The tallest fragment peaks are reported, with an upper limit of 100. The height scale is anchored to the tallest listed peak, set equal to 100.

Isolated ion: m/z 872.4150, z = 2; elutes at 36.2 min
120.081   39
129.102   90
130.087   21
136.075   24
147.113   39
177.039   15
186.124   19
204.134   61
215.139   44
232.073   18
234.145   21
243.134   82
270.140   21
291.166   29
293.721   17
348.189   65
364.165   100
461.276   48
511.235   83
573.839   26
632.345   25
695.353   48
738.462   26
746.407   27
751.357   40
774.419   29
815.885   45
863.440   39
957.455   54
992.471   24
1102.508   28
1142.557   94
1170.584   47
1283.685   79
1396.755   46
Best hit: IEETEGKFDAIFC[Carbamidomethyl]GK, very strong
Modified residues: carbamidomethylation on C13; Formula: C77H118N18O26S; Calculated monoisotopic mass: 1742.8185 Da; Source protein: Electron transfer flavoprotein small subunit (etfB, E6MI06); Protein positions: 109-123; Measured neutral mass: 1742.815 Da; Residues whose order the peaks leave open: E3-E5, G6-K7, F8-D9, A10-I11
Interpreted peaks:
120.08: imm(F)
129.10: y1-H2O
130.09: y1-NH3
147.11: y1
186.12: y2-H2O
204.13: y2
215.14: a2
243.13: b2
364.17: y3
511.24: y4
695.35: y6
751.36: y13++
815.89: y14++
957.46: y8
1102.51: b10-H2O
1142.56: y10

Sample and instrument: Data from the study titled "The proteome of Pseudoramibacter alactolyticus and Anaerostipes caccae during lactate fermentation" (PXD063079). The study covers Anaerostipes caccae and Pseudoramibacter alactolyticus. Mid-exponential cell pellets lysed by bead beating in deoxycholate/B-PER, TCA precipitation, reduction/alkylation, trypsin digestion, C18 tip cleanup; label-free nanoLC-MS/MS on Q Exactive, C18, positive mode, Top10 DDA. Conditions of this sample: material: cells; time: mid-exponential phase. Protein digestion was performed with trypsin. Fragment spectra were generated by HCD and measured on Q Exactive.